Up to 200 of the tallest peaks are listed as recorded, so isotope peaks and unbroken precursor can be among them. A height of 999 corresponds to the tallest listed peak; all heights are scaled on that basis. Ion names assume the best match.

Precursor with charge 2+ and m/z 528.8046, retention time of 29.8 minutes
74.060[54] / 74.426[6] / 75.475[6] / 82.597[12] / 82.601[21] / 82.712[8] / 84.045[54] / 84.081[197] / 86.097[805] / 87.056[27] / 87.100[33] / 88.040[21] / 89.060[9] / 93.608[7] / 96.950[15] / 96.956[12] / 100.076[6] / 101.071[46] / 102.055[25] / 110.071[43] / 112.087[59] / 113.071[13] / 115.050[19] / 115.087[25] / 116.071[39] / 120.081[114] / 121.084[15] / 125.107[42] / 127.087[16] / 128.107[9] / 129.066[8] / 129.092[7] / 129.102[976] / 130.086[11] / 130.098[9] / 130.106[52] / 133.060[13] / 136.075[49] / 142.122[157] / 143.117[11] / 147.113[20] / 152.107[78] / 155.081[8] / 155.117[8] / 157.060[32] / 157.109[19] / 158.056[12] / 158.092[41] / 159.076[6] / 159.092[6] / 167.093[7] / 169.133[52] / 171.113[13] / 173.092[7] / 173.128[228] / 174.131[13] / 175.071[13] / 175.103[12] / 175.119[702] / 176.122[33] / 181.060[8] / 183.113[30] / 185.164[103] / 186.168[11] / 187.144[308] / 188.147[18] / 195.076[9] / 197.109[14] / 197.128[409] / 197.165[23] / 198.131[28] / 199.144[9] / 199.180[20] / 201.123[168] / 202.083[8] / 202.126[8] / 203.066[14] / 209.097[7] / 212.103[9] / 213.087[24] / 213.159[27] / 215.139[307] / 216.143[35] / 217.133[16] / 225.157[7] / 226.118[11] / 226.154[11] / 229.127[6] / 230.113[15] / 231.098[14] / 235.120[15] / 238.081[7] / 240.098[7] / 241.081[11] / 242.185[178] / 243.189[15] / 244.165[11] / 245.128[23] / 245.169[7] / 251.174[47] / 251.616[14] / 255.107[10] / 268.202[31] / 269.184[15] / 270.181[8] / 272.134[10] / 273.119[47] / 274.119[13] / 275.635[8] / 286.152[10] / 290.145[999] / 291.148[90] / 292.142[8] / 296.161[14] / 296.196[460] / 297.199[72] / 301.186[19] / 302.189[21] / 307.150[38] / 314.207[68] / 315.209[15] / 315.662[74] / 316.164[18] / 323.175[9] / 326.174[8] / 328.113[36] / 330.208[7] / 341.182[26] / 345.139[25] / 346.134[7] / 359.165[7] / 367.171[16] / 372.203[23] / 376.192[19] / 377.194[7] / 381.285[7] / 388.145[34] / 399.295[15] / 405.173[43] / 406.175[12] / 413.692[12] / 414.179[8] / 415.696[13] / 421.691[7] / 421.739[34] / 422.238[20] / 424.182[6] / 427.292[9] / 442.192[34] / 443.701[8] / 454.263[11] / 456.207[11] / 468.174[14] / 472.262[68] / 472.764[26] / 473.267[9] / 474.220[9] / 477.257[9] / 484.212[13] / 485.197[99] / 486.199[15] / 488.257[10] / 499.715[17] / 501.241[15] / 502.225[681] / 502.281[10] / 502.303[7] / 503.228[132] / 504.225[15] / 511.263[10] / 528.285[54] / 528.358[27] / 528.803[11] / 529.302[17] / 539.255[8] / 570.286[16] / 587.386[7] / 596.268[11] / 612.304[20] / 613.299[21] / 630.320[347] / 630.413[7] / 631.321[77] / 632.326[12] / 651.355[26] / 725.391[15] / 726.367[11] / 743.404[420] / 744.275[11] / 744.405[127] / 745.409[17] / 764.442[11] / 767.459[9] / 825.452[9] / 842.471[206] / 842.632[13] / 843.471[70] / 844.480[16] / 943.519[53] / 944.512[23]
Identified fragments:
175.119 → y1
290.145 → y2
405.173 → y3
502.225 → y4
251.616 → y4²⁺
630.320 → y5
315.662 → y5²⁺
743.404 → y6
372.203 → y6²⁺
842.471 → y7
421.739 → y7²⁺
943.519 → y8
472.262 → y8²⁺
215.139 → b2
314.207 → b3
427.292 → b4
767.459 → b7
157.109 → y1-H2O
158.092 → y1-NH3
272.134 → y2-H2O
273.119 → y2-NH3
388.145 → y3-NH3
484.212 → y4-H2O
485.197 → y4-NH3
612.304 → y5-H2O
613.299 → y5-NH3
307.150 → y5-NH3²⁺
725.391 → y6-H2O
825.452 → y7-NH3
197.128 → b2-H2O
296.196 → b3-H2O
187.144 → a2
399.295 → a4
528.803 → prec²⁺
173.128 → internal-TV-CO
183.113 → internal-TV-H2O
185.164 → internal-VL-CO
201.123 → internal-TV
213.087 → internal-PD
213.159 → internal-VL
226.154 → internal-KP
242.185 → internal-LK
328.113 → internal-PDD
341.182 → internal-KPD
454.263 → internal-LKPD
456.207 → internal-KPDD
74.060 → immonium T
84.081 → immonium K-NH3
86.097 → immonium L/I
88.040 → immonium D
112.087 → immonium R-NH3
87.100 → immonium L/I isotope
174.131 → internal-TV-CO isotope
176.122 → y1 isotope
186.168 → internal-VL-CO isotope
188.147 → a2 isotope
198.131 → b2-H2O isotope
202.126 → internal-TV isotope
216.143 → b2 isotope
243.189 → internal-LK isotope
274.119 → y2-NH3 isotope
291.148 → y2 isotope
297.199 → b3-H2O isotope
315.209 → b3 isotope
316.164 → y5²⁺ isotope
406.175 → y3 isotope
422.238 → y7²⁺ isotope
472.764 → y8²⁺ isotope
473.267 → y8²⁺ 2nd isotope
486.199 → y4-NH3 isotope
503.228 → y4 isotope
631.321 → y5 isotope
632.326 → y5 2nd isotope
744.405 → y6 isotope
745.409 → y6 2nd isotope
843.471 → y7 isotope
844.480 → y7 2nd isotope
Best candidate: LTVLKPDDR, probability 99%
Modifications: none; Monoisotopic mass: 1055.5975 Da; Precursor mass error: -2.7 ppm; Matched intensity: 73%; Termini: one end was not made by the enzyme; Order not shown by the fragments: none

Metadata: Digestion was done with trypsin. Ion dissociation was performed by HCD.